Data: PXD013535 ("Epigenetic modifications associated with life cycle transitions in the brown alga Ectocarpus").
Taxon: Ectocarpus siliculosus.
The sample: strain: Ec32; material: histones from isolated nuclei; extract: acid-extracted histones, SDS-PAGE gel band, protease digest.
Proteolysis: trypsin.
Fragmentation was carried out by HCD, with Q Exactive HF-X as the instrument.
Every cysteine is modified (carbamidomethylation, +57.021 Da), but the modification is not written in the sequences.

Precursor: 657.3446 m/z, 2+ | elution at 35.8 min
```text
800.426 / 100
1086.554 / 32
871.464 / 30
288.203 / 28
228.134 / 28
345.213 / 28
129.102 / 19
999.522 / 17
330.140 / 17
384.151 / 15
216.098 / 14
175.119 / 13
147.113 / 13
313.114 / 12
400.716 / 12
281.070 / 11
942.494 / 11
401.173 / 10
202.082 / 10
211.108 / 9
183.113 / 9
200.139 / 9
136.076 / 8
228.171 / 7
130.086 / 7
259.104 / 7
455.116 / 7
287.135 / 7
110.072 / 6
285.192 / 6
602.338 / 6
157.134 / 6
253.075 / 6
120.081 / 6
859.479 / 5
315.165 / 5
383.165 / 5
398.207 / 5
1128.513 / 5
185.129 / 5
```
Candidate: INSGAAPTAQDLR - 99%
Modified residues: none
Share of listed intensity explained: 63%
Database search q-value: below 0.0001
Fragment matches: {"800.426": "y7+", "1086.554": "y11+", "871.464": "y8+", "288.203": "y2+", "228.134": "b2+", "999.522": "y10+", "330.140": "internal NSGA", "216.098": "internal SGA", "175.119": "y1+", "400.716": "y7++", "942.494": "y9+", "202.082": "internal NS", "211.108": "b2-NH3+", "200.139": "a2+", "259.104": "internal NSG", "287.135": "internal SGAA", "315.165": "b3+", "398.207": "internal PTAQ"}